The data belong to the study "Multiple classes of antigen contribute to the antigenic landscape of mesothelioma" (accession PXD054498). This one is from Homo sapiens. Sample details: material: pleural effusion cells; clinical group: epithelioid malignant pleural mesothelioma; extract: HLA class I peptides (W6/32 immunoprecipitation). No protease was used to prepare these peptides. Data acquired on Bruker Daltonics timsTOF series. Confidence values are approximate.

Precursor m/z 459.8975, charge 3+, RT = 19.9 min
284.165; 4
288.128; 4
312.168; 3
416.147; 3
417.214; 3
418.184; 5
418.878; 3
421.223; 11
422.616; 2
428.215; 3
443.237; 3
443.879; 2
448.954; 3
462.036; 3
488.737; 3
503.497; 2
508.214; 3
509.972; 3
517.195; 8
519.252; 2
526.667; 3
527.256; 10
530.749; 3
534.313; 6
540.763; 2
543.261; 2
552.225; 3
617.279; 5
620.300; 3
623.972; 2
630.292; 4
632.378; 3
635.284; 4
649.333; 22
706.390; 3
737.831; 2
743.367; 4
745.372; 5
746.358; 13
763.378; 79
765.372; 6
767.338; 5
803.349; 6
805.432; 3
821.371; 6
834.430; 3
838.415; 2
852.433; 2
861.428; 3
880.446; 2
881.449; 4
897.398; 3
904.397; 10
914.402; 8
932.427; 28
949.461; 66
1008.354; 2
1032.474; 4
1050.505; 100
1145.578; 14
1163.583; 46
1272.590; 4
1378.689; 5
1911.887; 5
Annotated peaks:
- y2, 284.165
- internal TW, 288.128
- internal WND, 416.147
- y3, 421.223
- internal TWND, 517.195
- y4, 534.313
- y5, 649.333
- y6-H2O, 745.372
- y6-NH3, 746.358
- y6, 763.378
- y7-NH3, 932.427
- y7, 949.461
- y8-H2O, 1032.474
- y8, 1050.505
- y9-H2O, 1145.578
- y9, 1163.583
Candidate peptides:
* DVITWNDIHHK, 0.99
Modified residues: none
Cleavages seen: 8 of 10
Source protein: E3 ubiquitin-protein ligase DTX3L (DTX3L, Q8TDB6)
Observed mass: 1376.671 Da